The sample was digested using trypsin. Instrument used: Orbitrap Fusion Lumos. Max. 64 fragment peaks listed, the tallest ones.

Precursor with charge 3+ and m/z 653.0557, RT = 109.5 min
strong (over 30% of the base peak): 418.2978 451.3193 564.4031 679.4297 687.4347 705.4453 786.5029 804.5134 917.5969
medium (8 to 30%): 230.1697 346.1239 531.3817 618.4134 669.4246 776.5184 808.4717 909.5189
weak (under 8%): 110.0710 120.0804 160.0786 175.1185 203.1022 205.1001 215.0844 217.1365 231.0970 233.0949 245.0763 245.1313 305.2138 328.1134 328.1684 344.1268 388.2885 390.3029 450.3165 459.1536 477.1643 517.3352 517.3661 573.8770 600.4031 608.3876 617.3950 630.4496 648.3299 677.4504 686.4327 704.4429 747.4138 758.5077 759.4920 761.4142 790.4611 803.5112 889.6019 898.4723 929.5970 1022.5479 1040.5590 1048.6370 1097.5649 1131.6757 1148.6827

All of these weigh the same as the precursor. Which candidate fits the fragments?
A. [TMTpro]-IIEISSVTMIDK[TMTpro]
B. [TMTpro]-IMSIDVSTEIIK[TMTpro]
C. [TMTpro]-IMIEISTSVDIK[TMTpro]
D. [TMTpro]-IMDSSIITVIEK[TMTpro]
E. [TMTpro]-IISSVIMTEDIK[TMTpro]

[TMTpro]-IISSVIMTEDIK[TMTpro] (E).

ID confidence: 0.99
Interpreted peaks:
804.5134: b5
451.3193: y1
705.4453: b4
687.4347: b4-H2O
786.5029: b5-H2O
917.5969: b6
679.4297: y3
418.2978: b1
564.4031: y2
531.3817: b2
909.5189: y5
808.4717: y4
618.4134: b3
776.5184: a5
346.1239: int TED
305.2138: cleaved tag
600.4031: b3-H2O
1040.5590: y6
233.0949: int MT
390.3029: a1
231.0970: int TE
215.0844: int MT-H2O
1048.6370: b7
203.1022: int TE-CO
790.4611: y4-H2O
477.1643: int MTED
217.1365: int IM-CO
677.4504: a4
205.1001: int MT-CO
1022.5479: y6-H2O
889.6019: a6
245.1313: int IM
328.1134: int TED-H2O
245.0763: int ED
1131.6757: b8-H2O
Further peaks fit a co-eluting peptide: [TMTpro]-LVLEVAQHLGESTVR, charge 3, m/z 652.38; its peaks: y1 175.1185, b2 517.3661, b3 630.4496, y6 648.3299, b4 759.4920, y7 761.4142, y8 898.4723, b6 929.5970, y10 1097.5649